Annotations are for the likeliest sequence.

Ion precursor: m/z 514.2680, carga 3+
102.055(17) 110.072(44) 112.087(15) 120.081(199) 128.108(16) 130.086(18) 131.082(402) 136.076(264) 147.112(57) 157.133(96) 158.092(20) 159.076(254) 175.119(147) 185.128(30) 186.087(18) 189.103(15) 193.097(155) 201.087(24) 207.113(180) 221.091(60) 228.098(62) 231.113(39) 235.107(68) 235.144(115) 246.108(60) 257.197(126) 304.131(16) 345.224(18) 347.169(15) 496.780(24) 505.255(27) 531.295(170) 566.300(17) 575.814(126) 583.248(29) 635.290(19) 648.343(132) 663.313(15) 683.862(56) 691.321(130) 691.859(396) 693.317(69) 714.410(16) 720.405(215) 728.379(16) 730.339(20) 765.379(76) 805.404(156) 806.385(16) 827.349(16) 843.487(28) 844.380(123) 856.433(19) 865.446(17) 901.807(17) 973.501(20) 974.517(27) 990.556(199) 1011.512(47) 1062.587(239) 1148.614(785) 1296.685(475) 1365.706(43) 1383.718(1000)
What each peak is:
175.119 → y(1)
720.405 → y(6)
990.556 → y(9)
531.295 → y(10)^2
1148.614 → y(11)
648.343 → y(12)^2
691.859 → y(13)^2
159.076 → b(2)
246.108 → b(3)
158.092 → y(1)-NH3
566.300 → y(11)-NH3^2
1365.706 → y(13)-NH3
228.098 → b(3)-H2O
131.082 → a(2)
186.087 → internal AGG
207.113 → internal SF-CO
235.107 → internal SF
112.087 → imm. R-NH3
120.081 → imm. F
136.076 → imm. Y
Assignment: SASFSAGGRPVYSVR (99%)
Calculated mass: 1539.7794 Da
Precursor error: +1.8 ppm
Cleavages seen: 7 of 14
Protein: Uncharacterized protein (CG2164, Q8IMJ2)
Species: Drosophila melanogaster
Precursor neutral mass: 1539.782 Da
Order not shown by the fragments: S1-A2, G7-R9, P10-V14

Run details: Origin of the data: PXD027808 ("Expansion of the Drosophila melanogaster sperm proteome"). Derived from Drosophila melanogaster. The sample: strain: w1118; material: sperm from seminal vesicles; time: 7 days old; medium: cornmeal medium. Enzyme used for proteolysis: trypsin. The instrument used was Q Exactive.